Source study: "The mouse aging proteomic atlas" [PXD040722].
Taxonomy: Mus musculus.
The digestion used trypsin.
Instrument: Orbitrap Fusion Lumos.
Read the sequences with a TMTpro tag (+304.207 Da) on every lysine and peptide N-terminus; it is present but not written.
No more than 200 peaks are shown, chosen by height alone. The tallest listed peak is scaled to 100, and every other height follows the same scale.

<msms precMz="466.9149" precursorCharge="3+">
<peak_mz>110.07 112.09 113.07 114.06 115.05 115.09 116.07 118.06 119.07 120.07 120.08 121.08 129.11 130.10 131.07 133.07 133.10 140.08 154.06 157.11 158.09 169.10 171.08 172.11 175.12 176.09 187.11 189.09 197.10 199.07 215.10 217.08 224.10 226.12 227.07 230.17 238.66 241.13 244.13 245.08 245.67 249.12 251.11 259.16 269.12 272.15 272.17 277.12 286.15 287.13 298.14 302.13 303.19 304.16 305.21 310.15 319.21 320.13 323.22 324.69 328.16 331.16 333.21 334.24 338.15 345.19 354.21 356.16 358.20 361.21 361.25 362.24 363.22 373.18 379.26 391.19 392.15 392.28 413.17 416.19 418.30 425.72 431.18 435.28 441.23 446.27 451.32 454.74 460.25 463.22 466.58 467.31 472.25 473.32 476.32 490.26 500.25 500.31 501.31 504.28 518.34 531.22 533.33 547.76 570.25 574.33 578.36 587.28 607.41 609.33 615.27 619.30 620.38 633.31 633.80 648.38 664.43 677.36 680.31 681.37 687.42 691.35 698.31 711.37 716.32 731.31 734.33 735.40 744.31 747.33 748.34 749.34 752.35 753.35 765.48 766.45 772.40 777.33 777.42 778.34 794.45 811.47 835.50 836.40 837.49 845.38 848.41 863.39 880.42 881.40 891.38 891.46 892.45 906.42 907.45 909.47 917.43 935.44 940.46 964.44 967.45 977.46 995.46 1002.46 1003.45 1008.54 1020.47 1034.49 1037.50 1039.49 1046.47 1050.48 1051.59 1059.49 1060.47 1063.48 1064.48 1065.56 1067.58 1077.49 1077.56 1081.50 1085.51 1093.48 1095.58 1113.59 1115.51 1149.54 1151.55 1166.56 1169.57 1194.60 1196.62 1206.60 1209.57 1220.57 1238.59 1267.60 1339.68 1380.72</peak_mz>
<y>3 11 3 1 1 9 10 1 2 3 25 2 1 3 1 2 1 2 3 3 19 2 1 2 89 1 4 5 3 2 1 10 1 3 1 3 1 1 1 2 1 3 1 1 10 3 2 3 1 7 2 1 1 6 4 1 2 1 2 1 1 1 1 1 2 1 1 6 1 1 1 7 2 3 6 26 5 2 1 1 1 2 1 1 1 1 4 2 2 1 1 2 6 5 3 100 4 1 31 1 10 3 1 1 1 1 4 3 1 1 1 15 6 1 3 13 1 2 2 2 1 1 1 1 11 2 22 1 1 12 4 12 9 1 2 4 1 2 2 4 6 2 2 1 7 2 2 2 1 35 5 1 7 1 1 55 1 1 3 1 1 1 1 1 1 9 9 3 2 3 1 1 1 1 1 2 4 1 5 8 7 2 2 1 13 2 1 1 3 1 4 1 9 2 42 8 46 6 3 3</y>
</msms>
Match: GRFEDVSER
Conf.: 0.99
Elemental formula: C53[13C]7H96N16[15N]2O20 | Explained intensity: 57% | Precursor neutral mass: 1397.723 Da
Fragment assignments: imm R-NH3 at 112.09, imm F at 120.08, imm F M+1 at 121.08, imm R at 129.11, y1-H2O at 157.11, y1-NH3 at 158.09, internal VS-H2O at 169.10, y1 at 175.12, internal VS at 187.11, internal SE-CO at 189.09, internal SE-H2O at 199.07, internal DV at 215.10, internal SE at 217.08, internal ED-H2O at 227.07, internal ED at 245.08, internal FE-CO at 249.12, internal FE at 277.12, y2-H2O at 286.15, y2-NH3 at 287.13, internal DVS at 302.13, y2 at 304.16, intact tag at 305.21, b3-NH3++ at 324.69, b3++ at 333.21, a1 at 334.24, b1 at 362.24, y3-H2O at 373.18, y3 at 391.19, internal FED at 392.15, internal EDVS at 431.18, y4-H2O at 472.25, y4 at 490.26, b2-NH3 at 501.31, b2 at 518.34, y5-H2O at 587.28, b3-NH3 at 648.38, y6-H2O at 716.32, y6 at 734.33, a4 at 766.45, b4-NH3 at 777.42, b4 at 794.45, y7-H2O at 863.39, y7 at 881.40, b5-H2O at 891.46, b5-NH3 at 892.45, b5 at 909.47, b6 at 1008.54, y8-NH3 at 1020.47, y8 at 1037.50, a7 at 1067.58, b7-H2O at 1077.56, b7 at 1095.58